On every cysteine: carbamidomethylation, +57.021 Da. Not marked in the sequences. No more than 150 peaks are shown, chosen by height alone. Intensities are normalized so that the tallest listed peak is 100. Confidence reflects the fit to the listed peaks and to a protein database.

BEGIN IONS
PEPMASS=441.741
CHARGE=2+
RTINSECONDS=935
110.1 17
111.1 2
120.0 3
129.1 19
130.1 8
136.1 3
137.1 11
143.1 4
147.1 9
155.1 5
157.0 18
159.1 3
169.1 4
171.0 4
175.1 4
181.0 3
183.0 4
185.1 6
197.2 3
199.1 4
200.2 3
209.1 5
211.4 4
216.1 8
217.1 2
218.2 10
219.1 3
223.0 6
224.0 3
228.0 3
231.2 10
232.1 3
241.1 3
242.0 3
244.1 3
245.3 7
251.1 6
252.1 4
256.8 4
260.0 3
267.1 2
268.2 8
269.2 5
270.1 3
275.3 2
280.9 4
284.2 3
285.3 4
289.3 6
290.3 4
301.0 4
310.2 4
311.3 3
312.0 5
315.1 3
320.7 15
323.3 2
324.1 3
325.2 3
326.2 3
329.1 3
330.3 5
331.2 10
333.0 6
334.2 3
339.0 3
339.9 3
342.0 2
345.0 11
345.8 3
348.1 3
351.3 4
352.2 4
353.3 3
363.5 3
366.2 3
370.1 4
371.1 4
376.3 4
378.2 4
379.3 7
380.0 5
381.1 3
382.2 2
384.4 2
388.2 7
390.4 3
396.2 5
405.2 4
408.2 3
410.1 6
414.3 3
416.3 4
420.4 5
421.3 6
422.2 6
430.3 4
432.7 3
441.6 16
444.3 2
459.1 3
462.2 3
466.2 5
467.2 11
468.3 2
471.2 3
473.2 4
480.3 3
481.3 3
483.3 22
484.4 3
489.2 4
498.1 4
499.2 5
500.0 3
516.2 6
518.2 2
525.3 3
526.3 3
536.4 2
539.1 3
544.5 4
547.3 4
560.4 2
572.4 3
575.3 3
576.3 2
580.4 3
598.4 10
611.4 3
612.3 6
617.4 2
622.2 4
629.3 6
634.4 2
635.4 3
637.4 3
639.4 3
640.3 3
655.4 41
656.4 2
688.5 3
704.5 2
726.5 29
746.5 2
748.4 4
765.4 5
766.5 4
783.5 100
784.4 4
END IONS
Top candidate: VGAGDSQLK[Label:13C(6)15N(2)]
P(correct): 99%
Other contenders: none
Modifications: a heavy SILAC label on K9 | Formula: C30[13C]6H63N9[15N]2O14 | Theoretical neutral mass: 881.4698 Da | Backbone bonds with an ion: 7 of 8 | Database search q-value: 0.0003 | Source protein: DNA mismatch repair protein Msh2 (MSH2, P43246) | Residues: 712-720 | Species: Homo sapiens
Matched peaks:
ion	m/z
y8	783.5
y6	655.4
y7	726.5
y4	483.3
a2	129.1
b2	157.0
y1-H2O	137.1
y5	598.4
y2	268.2
y1	155.1
y8 isotope	784.4
y4 isotope	484.4
y6 isotope	656.4
b4-H2O	267.1

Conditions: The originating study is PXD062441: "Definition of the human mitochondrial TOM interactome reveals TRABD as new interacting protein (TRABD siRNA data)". Taxonomy: Homo sapiens. Sample details: strain: HEK293 Flp-In T-REx; material: whole cell lysate; medium: SILAC DMEM high glucose with 10% dialyzed FBS; time: 72 h after siRNA transfection; silac mix: TRABD siRNA versus non-targeting siRNA. Proteins were cut into peptides with trypsin. The spectra come from Orbitrap Ascend, and fragmentation was by HCD. MS2 resolution: low (0.5 m/z tolerance).